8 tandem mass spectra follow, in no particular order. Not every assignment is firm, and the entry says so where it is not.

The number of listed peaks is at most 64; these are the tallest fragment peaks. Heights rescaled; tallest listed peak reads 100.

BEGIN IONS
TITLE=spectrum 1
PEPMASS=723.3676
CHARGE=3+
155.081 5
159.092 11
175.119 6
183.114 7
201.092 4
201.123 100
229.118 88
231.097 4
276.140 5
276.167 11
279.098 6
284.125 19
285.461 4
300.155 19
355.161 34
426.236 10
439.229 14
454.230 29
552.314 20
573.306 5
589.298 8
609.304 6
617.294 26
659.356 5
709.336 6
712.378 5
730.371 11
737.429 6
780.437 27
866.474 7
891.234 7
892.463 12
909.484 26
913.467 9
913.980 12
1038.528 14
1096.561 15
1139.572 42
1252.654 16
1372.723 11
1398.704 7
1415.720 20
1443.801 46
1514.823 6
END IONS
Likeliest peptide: DLAPGEAVYITEEGK(+43.01)LYTR - 0.90
Fragment annotation: 175.119: y1; 276.167: y2; 439.229: y3; 552.314: y4; 780.437: y6; 909.484: y7; 1038.528: y8; 1139.572: y9; 1252.654: y10; 1415.720: y11; 229.118: b2; 300.155: b3; 454.230: b5; 1398.704: y11-NH3; 201.123: a2; 426.236: a5; 155.081: internal PG; 231.097: internal TE; 284.125: internal PGE; 355.161: internal APGE; 617.294: internal PGEAVY

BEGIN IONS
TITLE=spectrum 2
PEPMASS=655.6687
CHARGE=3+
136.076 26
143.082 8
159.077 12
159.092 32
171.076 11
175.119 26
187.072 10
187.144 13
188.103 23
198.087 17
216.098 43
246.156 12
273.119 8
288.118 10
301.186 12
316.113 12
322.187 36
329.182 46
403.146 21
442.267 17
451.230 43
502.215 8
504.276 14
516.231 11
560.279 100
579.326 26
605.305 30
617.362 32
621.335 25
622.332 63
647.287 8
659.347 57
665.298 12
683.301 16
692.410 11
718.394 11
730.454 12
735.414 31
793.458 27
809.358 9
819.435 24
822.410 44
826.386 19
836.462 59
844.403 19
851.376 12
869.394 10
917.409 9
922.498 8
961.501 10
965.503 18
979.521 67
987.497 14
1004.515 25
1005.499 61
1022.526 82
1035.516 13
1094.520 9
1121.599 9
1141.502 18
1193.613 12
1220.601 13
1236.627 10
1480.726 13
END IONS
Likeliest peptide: NTLLSAEDVGETIK(+43.01)EFR - 0.90
Fragment annotation: 175.119: y1; 322.187: y2; 451.230: y3; 622.332: y4; 735.414: y5; 836.462: y6; 965.503: y7; 1022.526: y8; 1121.599: y9; 1236.627: y10; 216.098: b2; 329.182: b3; 442.267: b4; 844.403: b8; 822.410: b15++; 605.305: y4-NH3; 718.394: y5-NH3; 819.435: y6-NH3; 1004.515: y8-H2O; 1005.499: y8-NH3; 198.087: b2-H2O; 826.386: b8-H2O; 188.103: a2; 301.186: a3; 159.077: internal SA; 187.072: internal GE; 288.118: internal SAE; 316.113: internal AED; 403.146: internal SAED

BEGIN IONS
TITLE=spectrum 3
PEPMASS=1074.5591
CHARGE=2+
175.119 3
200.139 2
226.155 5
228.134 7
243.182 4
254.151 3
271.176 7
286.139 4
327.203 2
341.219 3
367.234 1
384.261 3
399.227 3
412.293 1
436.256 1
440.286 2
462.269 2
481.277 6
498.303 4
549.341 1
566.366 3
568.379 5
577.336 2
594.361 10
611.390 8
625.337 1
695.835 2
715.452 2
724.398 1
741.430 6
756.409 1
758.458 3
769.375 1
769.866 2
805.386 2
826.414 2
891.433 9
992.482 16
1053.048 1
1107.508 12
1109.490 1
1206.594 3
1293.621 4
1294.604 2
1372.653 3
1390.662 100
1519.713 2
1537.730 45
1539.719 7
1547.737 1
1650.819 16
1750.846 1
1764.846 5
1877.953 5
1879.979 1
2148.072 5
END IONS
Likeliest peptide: K(+43.01)VLNIFPSVDTPTC(+57.02)ATSVR - 0.90
Fragment annotation: 175.119: y1; 462.269: y4; 891.433: y8; 992.482: y9; 1107.508: y10; 1206.594: y11; 1293.621: y12; 1390.662: y13; 695.835: y13++; 1537.730: y14; 769.375: y14++; 1650.819: y15; 1764.846: y16; 1877.953: y17; 271.176: b2; 384.261: b3; 498.303: b4; 611.390: b5; 758.458: b6; 1372.653: y13-H2O; 1519.713: y14-H2O; 254.151: b2-NH3; 367.234: b3-NH3; 481.277: b4-NH3; 594.361: b5-NH3; 741.430: b6-NH3; 243.182: a2; 200.139: internal LN-CO; 228.134: internal LN; 327.203: internal VLN; 341.219: internal LNI; 440.286: internal VLNI

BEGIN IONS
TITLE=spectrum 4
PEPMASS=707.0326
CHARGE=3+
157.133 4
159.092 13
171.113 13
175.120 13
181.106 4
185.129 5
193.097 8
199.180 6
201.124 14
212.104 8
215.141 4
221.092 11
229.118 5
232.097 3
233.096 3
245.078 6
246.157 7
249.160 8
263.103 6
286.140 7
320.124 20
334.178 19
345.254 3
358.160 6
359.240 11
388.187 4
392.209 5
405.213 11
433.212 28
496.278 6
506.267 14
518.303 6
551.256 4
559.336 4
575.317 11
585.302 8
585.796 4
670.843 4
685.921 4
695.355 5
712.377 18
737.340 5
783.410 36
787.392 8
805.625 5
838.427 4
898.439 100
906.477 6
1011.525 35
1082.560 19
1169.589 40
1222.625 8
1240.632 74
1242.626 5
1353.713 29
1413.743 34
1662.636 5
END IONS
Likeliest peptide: LGFDLGYIASALN(+0.98)AHTDIAR - 0.99
Fragment annotation: 175.120: y1; 246.157: y2; 359.240: y3; 575.317: y5; 712.377: y6; 783.410: y7; 392.209: y7++; 898.439: y8; 1011.525: y9; 506.267: y9++; 1082.560: y10; 1169.589: y11; 585.302: y11++; 1240.632: y12; 1353.713: y13; 171.113: b2; 433.212: b4; 695.355: y6-NH3; 1222.625: y12-H2O; 405.213: a4; 157.133: internal IA-CO; 185.129: internal IA; 193.097: internal GY-CO; 201.124: internal DL-CO; 221.092: internal GY; 229.118: internal DL; 263.103: internal FD; 286.140: internal DLG; 320.124: internal GFD; 334.178: internal LGY

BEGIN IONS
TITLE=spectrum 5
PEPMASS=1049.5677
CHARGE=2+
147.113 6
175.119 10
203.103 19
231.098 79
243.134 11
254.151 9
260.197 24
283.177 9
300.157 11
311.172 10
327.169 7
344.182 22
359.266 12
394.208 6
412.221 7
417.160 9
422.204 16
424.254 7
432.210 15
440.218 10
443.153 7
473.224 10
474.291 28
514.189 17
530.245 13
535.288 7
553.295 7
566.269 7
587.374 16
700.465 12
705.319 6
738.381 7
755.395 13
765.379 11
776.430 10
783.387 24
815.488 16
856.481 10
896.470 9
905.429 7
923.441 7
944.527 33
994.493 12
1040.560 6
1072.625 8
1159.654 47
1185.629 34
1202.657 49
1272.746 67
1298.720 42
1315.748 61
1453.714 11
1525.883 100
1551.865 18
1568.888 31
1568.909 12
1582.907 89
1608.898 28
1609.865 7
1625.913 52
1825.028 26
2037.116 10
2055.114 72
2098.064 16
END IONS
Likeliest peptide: TEIEGPGVLSK(+43.01)EDIIDVLK - 0.90
Fragment annotation: 147.113: y1; 260.197: y2; 359.266: y3; 474.291: y4; 587.374: y5; 700.465: y6; 815.488: y7; 944.527: y8; 1202.657: y10; 1315.748: y11; 1568.888: y14; 1625.913: y15; 231.098: b2; 344.182: b3; 473.224: b4; 530.245: b5; 783.387: b8; 896.470: b9; 1185.629: y10-NH3; 1298.720: y11-NH3; 1551.865: y14-NH3; 776.430: y14-NH3++; 1608.898: y15-NH3; 765.379: b8-H2O; 203.103: a2; 755.395: a8; 1040.560: parent-H2O++; 243.134: internal EI; 254.151: internal PGV; 300.157: internal IEG; 311.172: internal GPGV

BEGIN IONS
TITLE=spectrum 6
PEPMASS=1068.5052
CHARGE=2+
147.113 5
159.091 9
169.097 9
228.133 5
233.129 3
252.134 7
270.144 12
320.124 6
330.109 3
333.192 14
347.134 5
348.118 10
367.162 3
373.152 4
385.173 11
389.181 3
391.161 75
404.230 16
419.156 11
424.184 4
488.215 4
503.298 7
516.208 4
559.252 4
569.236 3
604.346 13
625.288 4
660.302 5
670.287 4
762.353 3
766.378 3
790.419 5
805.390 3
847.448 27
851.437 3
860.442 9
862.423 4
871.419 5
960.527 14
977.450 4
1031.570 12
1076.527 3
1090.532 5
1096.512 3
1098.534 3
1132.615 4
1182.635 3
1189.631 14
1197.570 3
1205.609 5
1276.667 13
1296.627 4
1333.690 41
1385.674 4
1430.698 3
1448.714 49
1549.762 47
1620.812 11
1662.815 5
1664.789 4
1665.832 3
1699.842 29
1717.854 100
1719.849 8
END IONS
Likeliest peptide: YDS(-18.01)APATDGSGTALGWTVAWK - 0.45 / YD(-18.01)SAPATDGSGTALGWTVAWK - 0.45
Same sequence; the site is what is uncertain.
Fragment annotation, assuming the first: 147.113: y1; 333.192: y2; 404.230: y3; 503.298: y4; 604.346: y5; 790.419: y6; 847.448: y7; 960.527: y8; 1031.570: y9; 1132.615: y10; 1189.631: y11; 1276.667: y12; 1333.690: y13; 1448.714: y14; 1549.762: y15; 1620.812: y16; 1717.854: y17; 348.118: b3; 419.156: b4; 516.208: b5; 1430.698: y14-H2O; 766.378: y15-H2O++; 1699.842: y17-H2O; 330.109: b3-H2O; 569.236: b6-H2O; 670.287: b7-H2O; 320.124: a3; 391.161: a4; 488.215: a5; 169.097: internal AP; 252.134: internal PAT-H2O; 270.144: internal PAT; 385.173: internal PATD; 159.091: W immonium

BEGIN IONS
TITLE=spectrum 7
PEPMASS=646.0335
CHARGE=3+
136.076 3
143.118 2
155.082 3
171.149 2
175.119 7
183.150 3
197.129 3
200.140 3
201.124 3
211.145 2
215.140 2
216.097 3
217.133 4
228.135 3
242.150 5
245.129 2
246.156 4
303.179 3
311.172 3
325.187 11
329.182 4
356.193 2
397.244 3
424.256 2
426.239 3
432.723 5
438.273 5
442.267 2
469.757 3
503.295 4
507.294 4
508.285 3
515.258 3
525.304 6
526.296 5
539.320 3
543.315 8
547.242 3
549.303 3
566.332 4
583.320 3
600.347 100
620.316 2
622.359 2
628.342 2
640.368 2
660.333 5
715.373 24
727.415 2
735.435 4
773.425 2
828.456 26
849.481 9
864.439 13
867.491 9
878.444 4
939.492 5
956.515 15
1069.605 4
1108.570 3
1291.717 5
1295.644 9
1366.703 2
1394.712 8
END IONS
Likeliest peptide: AVGGAGLVIVEATAVLPE(+57.02)GR - 0.25 / AVGGAGLVIEVATAVLPE(+57.02)GR - 0.10 / something else - 0.65
The order of two neighbouring residues is in doubt.
Fragment annotation, assuming the first: 175.119: y1; 515.258: y4; 628.342: y5; 727.415: y6; 622.359: y19+++; 228.135: b3; 356.193: b5; 526.296: b7; 508.285: b7-H2O; 143.118: a2; 200.140: a3

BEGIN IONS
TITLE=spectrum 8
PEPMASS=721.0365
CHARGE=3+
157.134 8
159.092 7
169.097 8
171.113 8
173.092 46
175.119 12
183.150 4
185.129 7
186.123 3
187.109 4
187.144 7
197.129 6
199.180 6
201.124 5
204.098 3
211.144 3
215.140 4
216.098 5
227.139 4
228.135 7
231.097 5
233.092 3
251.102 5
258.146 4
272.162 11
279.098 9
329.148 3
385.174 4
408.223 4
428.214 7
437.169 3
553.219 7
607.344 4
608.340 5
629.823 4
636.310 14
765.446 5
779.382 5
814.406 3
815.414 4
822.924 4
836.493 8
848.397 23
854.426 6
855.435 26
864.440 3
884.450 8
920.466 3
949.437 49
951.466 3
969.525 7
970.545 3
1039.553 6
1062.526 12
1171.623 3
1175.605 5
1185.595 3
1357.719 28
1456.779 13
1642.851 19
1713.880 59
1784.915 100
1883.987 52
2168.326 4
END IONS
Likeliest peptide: unidentified

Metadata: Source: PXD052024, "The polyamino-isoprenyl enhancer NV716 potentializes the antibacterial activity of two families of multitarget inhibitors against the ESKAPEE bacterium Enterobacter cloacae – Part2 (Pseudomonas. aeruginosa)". The origin of the sample is Pseudomonas aeruginosa BWHPSA046. Target proteins of the cyclophostin/cyclipostin analog inhibitor probe CyC32yne were captured from a total lysate of Pseudomonas aeruginosa PAO1 by click-chemistry activity-based protein profiling. Probe-treated lysate was compared with a DMSO control lysate by label-free proteomics. Proteolysis: trypsin. MS used: Q Exactive Plus. The software merged each recognised isotope cluster into one peak at charge 1.